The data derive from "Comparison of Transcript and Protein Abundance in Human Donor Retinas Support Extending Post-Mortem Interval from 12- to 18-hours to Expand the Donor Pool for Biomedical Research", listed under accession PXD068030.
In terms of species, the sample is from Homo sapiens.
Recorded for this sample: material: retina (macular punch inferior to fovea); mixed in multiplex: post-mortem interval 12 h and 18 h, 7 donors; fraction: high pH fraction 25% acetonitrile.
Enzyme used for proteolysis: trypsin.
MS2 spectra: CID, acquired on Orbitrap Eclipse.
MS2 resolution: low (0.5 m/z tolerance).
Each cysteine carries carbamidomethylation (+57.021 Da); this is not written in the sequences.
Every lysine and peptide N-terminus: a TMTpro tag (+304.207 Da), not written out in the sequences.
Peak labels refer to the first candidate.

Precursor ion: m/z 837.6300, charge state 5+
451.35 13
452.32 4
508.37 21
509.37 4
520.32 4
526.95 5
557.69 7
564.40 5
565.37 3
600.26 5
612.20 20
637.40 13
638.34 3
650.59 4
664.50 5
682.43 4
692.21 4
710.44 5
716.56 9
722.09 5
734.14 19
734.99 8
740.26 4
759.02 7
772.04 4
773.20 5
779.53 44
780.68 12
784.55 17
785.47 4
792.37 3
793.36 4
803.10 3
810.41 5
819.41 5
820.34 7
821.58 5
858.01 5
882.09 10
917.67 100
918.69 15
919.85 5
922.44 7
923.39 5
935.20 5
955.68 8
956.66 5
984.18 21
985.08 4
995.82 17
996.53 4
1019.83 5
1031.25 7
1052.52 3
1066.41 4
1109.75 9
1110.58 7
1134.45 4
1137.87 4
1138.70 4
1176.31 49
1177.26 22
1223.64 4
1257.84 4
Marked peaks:
* 451.35 = y1 +K
* 508.37 = y2 +G
* 637.40 = y3 +E
* 784.55 = y4 +F
* 955.68 = y14(2+)
* 984.18 = y15(2+) +G
* 1176.31 = y19(2+)
* 1257.84 = y20(2+) +Y
* 779.53 = b8(2+)
* 917.67 = b10(2+) +LY
* 1109.75 = b14(2+)
* 452.32 = y1+i
* 509.37 = y2+i
* 638.34 = y3+i
* 785.47 = y4+i
Top hit: KSDLFQDDLYPDTAGPEAALEAEEWFEGK
Certainty: confident, 99%
Not ruled out: none close
Precursor mass error: +1.0 ppm
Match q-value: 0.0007
Source protein: Coronin-1C (CORO1C, Q9ULV4)
Species: Homo sapiens
Measured neutral mass: 4183.114 Da
Stretches of unproven order: K1-D8, P11-A14, P16-W25